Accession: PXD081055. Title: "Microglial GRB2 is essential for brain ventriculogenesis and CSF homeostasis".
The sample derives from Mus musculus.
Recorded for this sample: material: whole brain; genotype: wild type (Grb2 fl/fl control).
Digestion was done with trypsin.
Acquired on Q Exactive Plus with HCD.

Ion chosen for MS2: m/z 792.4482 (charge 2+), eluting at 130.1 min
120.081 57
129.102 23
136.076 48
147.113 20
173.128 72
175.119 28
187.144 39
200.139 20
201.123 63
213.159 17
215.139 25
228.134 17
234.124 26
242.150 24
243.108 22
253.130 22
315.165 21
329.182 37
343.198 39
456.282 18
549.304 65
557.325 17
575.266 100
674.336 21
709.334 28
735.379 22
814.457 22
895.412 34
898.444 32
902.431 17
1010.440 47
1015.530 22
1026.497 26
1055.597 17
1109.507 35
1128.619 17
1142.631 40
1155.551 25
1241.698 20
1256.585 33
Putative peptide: TLQIILEVVPEDSK
Est. probability: 0.99
Alternatives: none close
Modified residues: none | Calculated monoisotopic mass: 1582.8818 Da | Precursor error: +0.0 ppm | From protein: Cystine/glutamate transporter (Slc7a11, Q9WTR6) | Species: Mus musculus | Neutral mass: 1582.882 Da
Explained peaks:
ion	m/z
y(1)-H2O	129.102
y(1)	147.113
a(2)	187.144
b(2)	215.139
b(3)	343.198
b(4)	456.282
y(5)	575.266
y(6)	674.336
y(9)	1015.530
y(10)	1128.619
y(11)	1241.698
Likely also present: SIQFVDWC[Carbamidomethyl]PTGFK/2 at m/z 792.88, with b(2) 201.123, b(3) 329.182, y(5) 549.304, y(6) 709.334, y(7) 895.412, y(8) 1010.440, y(9) 1109.507